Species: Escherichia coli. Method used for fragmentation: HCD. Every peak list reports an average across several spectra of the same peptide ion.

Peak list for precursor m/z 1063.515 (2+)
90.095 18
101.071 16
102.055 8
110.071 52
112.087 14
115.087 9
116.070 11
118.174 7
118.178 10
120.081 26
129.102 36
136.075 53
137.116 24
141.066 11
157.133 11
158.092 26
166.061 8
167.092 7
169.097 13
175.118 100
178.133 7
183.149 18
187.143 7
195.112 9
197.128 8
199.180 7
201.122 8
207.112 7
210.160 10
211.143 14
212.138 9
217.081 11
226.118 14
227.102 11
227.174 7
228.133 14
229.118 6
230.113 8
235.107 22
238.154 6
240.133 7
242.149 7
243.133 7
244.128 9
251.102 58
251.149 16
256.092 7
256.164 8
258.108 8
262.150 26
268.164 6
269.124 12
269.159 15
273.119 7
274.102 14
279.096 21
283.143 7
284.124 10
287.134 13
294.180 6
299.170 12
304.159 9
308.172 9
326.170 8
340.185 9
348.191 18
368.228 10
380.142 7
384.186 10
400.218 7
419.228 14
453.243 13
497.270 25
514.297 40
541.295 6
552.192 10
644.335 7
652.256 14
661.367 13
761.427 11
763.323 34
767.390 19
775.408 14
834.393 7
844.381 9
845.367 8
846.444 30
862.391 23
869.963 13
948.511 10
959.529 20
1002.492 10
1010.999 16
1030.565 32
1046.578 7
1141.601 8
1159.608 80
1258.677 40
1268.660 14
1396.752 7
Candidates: {"DYTDGMK[+57.0215]VEALANFPIER": 0.45, "DYTDGM[+57.0215]KVEALANFPIER": 0.40, "DYTD[+57.0215]GMKVEALANFPIER": 0.10}
The peaks do not settle the modification site.
Protein: Fumarate reductase iron-sulfur subunit (frdB, P0AC47)
Ions assigned (best match):
175.118  y1
1159.608  y10
251.102  a2
136.075  immonium Y
1258.677  y11
514.297  y4
1030.565  y9
846.444  y7
120.081  immonium F
158.092  y1-NH3
497.270  y4-NH3
279.096  b2
959.529  y8
183.149  int. PI-CO
775.408  y6
211.143  int. PI
112.087  immonium R-NH3
274.102  int. TDG
661.367  y5
287.134  y2-NH3
299.170  int. LAN
217.081  int. TD
552.192  b5
304.159  y2
340.185  int. PIE
201.122  int. VE-CO
256.164  int. ALA
102.055  immonium E
1141.601  y10-H2O
400.218  y3-NH3
243.133  int. IE
644.335  y5-NH3
256.092  int. TDG-H2O
380.142  b3
229.118  int. VE